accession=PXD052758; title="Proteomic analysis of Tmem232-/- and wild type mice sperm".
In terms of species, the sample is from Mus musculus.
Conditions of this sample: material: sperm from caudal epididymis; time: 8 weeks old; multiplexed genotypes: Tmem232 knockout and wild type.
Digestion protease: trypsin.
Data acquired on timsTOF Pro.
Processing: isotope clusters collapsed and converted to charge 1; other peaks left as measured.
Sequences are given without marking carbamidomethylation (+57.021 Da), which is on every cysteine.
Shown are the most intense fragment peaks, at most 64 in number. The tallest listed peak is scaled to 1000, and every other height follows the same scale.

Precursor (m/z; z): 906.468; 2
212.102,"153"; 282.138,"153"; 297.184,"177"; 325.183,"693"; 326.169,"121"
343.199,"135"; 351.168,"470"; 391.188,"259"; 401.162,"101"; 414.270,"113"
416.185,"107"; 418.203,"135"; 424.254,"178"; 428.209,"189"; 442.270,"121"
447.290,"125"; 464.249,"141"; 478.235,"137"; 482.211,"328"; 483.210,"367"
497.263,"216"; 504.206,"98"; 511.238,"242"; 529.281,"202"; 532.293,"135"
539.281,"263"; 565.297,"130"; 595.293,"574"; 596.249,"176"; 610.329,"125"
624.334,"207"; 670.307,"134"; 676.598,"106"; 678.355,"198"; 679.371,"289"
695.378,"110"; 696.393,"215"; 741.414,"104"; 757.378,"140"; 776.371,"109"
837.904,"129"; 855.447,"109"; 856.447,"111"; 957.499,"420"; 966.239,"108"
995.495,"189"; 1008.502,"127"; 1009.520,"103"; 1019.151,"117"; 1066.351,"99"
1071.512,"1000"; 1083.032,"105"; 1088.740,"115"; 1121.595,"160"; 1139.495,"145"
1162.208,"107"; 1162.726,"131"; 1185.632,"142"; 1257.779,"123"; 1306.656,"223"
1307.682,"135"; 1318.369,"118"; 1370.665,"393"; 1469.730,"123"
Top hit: GATIVDALDTLFIMGM(ox)K (98%)
Formula: C80H134N18O25S2 | Calculated monoisotopic mass: 1810.9209 Da | Matched intensity: 43%
Fragment matches: 1071.512 [y9], 325.183 [b4-H2O], 595.293 [y5], 351.168 [y3], 957.499 [b10], 1370.665 [y12], 482.211 [y4], 539.281 [b6-H2O], 424.254 [b5-H2O], 212.102 [b3-H2O], 343.199 [b4], 610.329 [b7-H2O], 1469.730 [y13], 442.270 [b5], 414.270 [a5], 856.447 [b9], 855.447 [y7], 741.414 [b8]